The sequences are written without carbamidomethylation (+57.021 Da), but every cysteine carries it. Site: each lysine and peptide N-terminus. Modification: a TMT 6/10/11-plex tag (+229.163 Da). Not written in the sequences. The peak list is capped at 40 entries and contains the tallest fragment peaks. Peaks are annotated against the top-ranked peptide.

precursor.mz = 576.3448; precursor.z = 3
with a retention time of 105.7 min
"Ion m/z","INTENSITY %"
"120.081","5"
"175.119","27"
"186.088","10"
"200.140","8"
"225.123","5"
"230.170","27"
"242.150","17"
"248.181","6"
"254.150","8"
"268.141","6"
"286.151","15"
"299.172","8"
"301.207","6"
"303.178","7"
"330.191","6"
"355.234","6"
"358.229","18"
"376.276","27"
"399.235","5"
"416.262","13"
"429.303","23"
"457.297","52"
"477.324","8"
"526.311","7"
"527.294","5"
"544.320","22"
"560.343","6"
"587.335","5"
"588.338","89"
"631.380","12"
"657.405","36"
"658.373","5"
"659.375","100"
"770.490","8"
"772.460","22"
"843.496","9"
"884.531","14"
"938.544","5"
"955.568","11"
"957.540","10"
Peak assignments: {"175.119": "y1", "303.178": "y2", "416.262": "y3", "544.320": "y4", "657.405": "y5", "770.490": "y6", "884.531": "y7", "955.568": "y8", "301.207": "b1", "358.229": "b2", "457.297": "b3", "588.338": "b4", "659.375": "b5", "772.460": "b6", "843.496": "b7", "957.540": "b8", "286.151": "y2-NH3", "399.235": "y3-NH3", "526.311": "y4-H2O", "527.294": "y4-NH3", "938.544": "y8-NH3", "429.303": "a3", "560.343": "a4", "631.380": "a5", "186.088": "internal AN", "242.150": "internal LQ", "299.172": "internal LAN", "355.234": "internal LLQ", "230.170": "tag ion"}
Putative peptide: AGVMALANLLQIQR (almost certain, 99%)
Mods: only the fixed ones
Elemental formula: C73[13C]4H136N21[15N]O20S
Precursor mass error: -0.0 ppm
Share of listed intensity explained: 87%
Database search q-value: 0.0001
Precursor neutral mass: 1726.013 Da

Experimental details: Species sampled: Mus musculus. Mice were colonized from birth with the minimal microbiota Oligo-MM with or without Extibacter muris and fed a low-fat or high-fat diet for eight weeks. Liver proteomes were measured by TMT-labelled untargeted proteomics to assess the effect of E. muris colonization. The sample: material: liver. Protein digestion was performed with trypsin. Tandem mass spectra were obtained on Q Exactive HF.